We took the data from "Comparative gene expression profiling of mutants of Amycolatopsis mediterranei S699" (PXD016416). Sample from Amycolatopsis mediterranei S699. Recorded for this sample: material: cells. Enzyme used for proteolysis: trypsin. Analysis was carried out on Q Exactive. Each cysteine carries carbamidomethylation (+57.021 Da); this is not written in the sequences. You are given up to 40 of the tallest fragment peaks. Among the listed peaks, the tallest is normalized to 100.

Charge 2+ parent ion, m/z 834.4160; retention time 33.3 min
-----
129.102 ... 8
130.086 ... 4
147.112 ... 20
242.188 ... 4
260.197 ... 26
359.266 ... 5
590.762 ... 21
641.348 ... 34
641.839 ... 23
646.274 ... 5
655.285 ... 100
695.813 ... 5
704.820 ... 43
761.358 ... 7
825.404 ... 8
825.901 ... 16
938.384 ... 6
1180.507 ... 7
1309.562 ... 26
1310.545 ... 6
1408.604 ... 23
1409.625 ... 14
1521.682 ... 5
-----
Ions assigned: 147.112 y1, 260.197 y2, 359.266 y3, 641.348 y10^2, 938.384 b8, 1180.507 b10, 590.762 b10^2, 1309.562 b11, 655.285 b11^2, 704.820 b12^2, 761.358 b13^2, 129.102 y1-18, 130.086 y1-17, 242.188 y2-18, 646.274 b11-18^2, 695.813 b12-18^2, 825.404 prec-18^2, 825.901 prec-17^2
ID: AAEDHREEIEEVIK
Est. probability: 90%
Molecular formula: C70H114N20O27; Theoretical neutral mass: 1666.8162 Da; Bonds covered: 6 of 13; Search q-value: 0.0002; From protein: Cell division protein FtsZ (ftsZ, A0A9R0NVP3); Location: 78-91; Neutral mass: 1666.817 Da